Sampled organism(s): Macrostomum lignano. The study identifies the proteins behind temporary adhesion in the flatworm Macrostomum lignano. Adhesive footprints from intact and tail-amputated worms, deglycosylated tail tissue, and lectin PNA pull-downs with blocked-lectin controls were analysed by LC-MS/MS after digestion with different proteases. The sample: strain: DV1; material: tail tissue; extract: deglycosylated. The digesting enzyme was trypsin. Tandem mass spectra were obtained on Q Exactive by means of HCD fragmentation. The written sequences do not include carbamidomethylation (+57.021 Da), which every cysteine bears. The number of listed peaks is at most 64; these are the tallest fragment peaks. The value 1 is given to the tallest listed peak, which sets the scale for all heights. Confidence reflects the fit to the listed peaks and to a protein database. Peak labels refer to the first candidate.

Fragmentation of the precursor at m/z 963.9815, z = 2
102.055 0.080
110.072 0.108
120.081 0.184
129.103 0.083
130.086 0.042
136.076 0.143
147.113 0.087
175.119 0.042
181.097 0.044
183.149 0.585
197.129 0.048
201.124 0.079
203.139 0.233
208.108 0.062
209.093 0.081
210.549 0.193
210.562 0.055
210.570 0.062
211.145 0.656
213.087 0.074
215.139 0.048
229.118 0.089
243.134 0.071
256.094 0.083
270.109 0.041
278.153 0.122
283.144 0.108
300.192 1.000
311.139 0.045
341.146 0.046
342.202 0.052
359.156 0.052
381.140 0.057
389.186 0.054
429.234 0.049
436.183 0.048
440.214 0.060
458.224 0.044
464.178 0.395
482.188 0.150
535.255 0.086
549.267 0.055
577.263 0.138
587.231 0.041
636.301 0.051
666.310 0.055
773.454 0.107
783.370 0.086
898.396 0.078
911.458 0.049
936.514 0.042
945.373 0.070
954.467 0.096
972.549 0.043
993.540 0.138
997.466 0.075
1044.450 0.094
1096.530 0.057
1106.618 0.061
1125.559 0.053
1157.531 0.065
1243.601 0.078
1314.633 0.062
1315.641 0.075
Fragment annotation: y2 (203.139) | y3 (300.192) | y4 (429.234) | b4 (359.156) | b5 (458.224) | b9 (945.373) | b10 (1044.450) | b11 (1157.531) | b4-H2O (341.146) | b5-H2O (440.214) | IVE internal (342.202) | Imm-E (102.055)
Top hit: AGETVNEEDVIVELEPLA [90%]
Elemental formula: C83H135N19O33
Error: +0.8 ppm
Intensity explained: 25%
Bonds covered: 8 of 17
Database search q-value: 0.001
Measured neutral mass: 1925.948 Da